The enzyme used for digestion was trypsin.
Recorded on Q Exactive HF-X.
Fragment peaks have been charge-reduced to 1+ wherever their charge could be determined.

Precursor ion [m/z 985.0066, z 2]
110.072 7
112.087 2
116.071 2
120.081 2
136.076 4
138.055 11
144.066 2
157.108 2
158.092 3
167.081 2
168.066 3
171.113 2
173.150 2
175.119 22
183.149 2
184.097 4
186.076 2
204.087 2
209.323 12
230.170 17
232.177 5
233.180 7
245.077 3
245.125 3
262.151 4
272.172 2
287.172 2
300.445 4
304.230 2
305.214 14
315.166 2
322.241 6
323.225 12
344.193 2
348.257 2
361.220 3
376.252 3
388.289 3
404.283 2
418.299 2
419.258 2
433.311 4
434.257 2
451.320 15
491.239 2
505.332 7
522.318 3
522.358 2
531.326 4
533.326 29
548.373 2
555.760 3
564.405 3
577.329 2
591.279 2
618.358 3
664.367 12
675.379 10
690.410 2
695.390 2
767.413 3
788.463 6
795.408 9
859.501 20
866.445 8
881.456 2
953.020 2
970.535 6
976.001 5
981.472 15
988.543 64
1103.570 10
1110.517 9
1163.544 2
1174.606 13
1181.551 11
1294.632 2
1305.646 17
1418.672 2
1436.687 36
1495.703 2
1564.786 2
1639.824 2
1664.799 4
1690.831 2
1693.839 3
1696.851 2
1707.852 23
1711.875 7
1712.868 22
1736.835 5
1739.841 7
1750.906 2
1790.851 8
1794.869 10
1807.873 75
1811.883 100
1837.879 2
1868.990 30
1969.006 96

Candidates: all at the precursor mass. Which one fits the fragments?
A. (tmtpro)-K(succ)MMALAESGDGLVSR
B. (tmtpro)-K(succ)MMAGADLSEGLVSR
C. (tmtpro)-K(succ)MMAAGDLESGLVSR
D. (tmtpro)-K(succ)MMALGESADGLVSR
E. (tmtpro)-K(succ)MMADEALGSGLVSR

E. Matched b and y ions: 15 for A, 15 for B, 16 for C, 15 for D and 24 for E.

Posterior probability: 0.90
Labelled peaks:
- imm R-NH3, 112.09
- y_1-H2O, 157.11
- y_1-NH3, 158.09
- internal LG, 171.11
- y_1, 175.12
- internal DE, 245.08
- y_2-NH3, 245.13
- y_2, 262.15
- cleaved tag, 305.21
- internal LGSG, 315.17
- y_3-NH3, 344.19
- y_3, 361.22
- a_1, 505.33
- y_5, 531.33
- b_1, 533.33
- b_7²⁺, 591.28
- y_6, 618.36
- b_2, 664.37
- y_7, 675.38
- a_3, 767.41
- y_8, 788.46
- b_3, 795.41
- y_9, 859.50
- b_4, 866.45
- y_10-H2O, 970.54
- precursor-H2O²⁺, 976.00
- b_5, 981.47
- y_10, 988.54
- y_11, 1103.57
- b_6, 1110.52
- b_7-H2O, 1163.54
- y_12, 1174.61
- b_7, 1181.55
- b_8, 1294.63
- y_13, 1305.65
- y_14-H2O, 1418.67
- y_14, 1436.69
- b_11, 1495.70
- b_13-NH3, 1690.83
- b_13, 1707.85
- precursor, 1969.01